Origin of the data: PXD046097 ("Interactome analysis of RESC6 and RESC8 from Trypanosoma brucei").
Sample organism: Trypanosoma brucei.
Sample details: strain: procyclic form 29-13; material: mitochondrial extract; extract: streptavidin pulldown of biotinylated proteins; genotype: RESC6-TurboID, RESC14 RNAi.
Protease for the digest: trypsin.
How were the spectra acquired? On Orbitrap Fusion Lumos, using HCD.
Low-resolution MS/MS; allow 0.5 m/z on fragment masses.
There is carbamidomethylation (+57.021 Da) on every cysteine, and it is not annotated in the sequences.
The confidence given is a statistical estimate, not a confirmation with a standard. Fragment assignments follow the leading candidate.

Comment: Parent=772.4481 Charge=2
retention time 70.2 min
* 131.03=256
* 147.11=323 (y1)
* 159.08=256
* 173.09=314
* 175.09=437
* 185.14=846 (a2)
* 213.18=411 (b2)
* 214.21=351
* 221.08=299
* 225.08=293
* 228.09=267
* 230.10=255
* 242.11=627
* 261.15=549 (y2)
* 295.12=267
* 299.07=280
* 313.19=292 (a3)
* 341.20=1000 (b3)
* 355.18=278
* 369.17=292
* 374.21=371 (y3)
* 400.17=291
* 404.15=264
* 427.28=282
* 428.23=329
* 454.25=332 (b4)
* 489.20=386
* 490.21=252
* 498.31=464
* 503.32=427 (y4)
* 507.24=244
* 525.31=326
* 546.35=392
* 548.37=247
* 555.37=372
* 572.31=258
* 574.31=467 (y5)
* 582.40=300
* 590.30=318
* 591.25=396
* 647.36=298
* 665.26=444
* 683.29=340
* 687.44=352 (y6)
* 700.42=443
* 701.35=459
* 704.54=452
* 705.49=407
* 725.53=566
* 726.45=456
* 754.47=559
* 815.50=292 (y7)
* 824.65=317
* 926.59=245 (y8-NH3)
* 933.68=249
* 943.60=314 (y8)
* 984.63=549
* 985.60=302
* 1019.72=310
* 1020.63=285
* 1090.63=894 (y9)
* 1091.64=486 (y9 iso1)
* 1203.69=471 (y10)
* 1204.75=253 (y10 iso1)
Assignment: VLQIFQQLAEINK
Assignment confidence: 99%
Other contenders: none
Modified residues: none
Theoretical neutral mass: 1542.8770 Da
Precursor mass error: +3.0 ppm
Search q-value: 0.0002
From protein: Mitochondrial DNA polymerase beta-PAK (Tb05.26K5.490, Q57ZV5)
Protein positions: 315-327
Protein's organism: Trypanosoma brucei
Neutral mass: 1542.882 Da
Order taken from the database: V1-L2